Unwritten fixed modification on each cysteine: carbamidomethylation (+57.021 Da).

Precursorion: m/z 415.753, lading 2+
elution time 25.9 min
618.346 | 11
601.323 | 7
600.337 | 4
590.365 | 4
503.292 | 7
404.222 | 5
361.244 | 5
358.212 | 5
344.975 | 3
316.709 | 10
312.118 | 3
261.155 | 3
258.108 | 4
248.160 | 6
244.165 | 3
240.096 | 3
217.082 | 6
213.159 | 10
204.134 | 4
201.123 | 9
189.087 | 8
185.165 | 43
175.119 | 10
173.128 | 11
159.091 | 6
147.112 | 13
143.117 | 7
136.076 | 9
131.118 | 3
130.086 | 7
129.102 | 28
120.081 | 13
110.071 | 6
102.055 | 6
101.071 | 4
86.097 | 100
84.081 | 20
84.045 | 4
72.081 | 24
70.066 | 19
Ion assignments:
147.112 → y1 +K
248.160 → y2 +T
361.244 → y3 +I
618.346 → y5 +EQ
213.159 → b2 +LV
129.102 → y1-18
130.086 → y1-17
600.337 → y5-18
601.323 → y5-17
185.165 → a2
240.096 → EQ-18 internal
258.108 → EQ internal
72.081 → V immonium
84.045 → E-18 immonium
84.081 → K-17 immonium
86.097 → L/I immonium
101.071 → Q immonium
102.055 → E immonium
Matches:
1) LVEQITK (45%)
2) LVQELTK (15%)
The fragments do not clearly separate these candidates.

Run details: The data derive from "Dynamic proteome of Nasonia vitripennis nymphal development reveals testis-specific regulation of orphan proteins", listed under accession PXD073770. Sample organism: Nasonia vitripennis. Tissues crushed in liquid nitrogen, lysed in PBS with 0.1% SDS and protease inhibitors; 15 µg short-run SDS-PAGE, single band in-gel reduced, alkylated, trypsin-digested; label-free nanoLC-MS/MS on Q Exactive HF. Peptides were produced with trypsin as the protease. Instrument | Q Exactive HF.